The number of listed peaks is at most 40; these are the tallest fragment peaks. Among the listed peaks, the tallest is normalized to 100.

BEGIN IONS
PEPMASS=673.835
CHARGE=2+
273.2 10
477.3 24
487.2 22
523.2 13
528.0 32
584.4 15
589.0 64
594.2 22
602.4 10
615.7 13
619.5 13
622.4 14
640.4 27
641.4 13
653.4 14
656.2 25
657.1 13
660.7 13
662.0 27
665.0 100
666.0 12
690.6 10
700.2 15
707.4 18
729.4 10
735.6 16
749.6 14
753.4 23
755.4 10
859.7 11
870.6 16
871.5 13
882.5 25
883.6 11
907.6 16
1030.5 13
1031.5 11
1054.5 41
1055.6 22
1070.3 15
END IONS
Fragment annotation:
ion	m/z
y4	477.3
y9++	589.0
b5	594.2
y5-H2O	622.4
y5	640.4
y5 isotope	641.4
parent-H2O++	665.0
b6	707.4
y6	753.4
b7	870.6
y7	882.5
y7 isotope	883.6
Sequence: GIFFEIYDNTK [99%]
Elemental formula: C64H91N13O19
Monoisotopic mass: 1345.6554 Da
Share of listed intensity explained: 44%
Cleavages seen: 5 of 10
Residues the ladder does not order: G1-I2, D8-K11

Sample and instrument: Organisms in this study: Bathymodiolus thermophilus and Bathymodiolus azoricus. Sample details: material: gill tissue. enzyme=trypsin. Fragment tolerance: 0.5 m/z.